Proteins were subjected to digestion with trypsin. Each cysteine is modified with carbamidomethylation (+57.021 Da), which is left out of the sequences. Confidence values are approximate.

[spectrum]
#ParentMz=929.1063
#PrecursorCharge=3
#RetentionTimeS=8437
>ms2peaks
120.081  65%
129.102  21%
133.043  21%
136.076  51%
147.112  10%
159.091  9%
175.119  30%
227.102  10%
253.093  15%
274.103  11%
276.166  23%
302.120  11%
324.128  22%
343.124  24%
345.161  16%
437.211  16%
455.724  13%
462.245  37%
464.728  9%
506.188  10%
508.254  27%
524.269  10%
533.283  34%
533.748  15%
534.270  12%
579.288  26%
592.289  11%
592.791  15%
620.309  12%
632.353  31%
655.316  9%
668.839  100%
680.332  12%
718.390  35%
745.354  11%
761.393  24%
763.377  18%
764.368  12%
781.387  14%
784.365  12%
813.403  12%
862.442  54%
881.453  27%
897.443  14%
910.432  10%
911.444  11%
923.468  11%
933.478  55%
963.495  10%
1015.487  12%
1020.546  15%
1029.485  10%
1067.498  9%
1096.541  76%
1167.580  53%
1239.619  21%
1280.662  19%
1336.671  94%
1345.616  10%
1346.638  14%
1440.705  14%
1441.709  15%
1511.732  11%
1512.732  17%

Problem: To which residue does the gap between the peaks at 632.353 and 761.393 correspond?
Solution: The gap equals 129.040 and corresponds to glutamate (E), which has a residue mass of 129.043.

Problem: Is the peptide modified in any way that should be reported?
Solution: No modifications to list.

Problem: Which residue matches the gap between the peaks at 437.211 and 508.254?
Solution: With a residue mass of 71.037, alanine (A) matches the gap of 71.043.

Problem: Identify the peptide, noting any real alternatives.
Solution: DHAIAATTFSCVACLAYATEVAWTR
Match probability: 99%

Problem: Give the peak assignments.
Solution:
175.119  y1
276.166  y2
462.245  y3
533.283  y4
632.353  y5
761.393  y6
862.442  y7
933.478  y8
1096.541  y9
1167.580  y10
1280.662  y11
1440.705  y12
1511.732  y13
253.093  b2
324.128  b3
437.211  b4
508.254  b5
579.288  b6
680.332  b7
781.387  b8
464.728  b9^2+
1015.487  b10
1345.616  b13
763.377  b8-18
910.432  b9-18
455.724  b9-18^2+
345.161  internal-ACL
120.081  immonium F
133.043  immonium C(cam)
136.076  immonium Y
159.091  immonium W
911.444  b9-18 isotope
1441.709  y12 isotope
1512.732  y13 isotope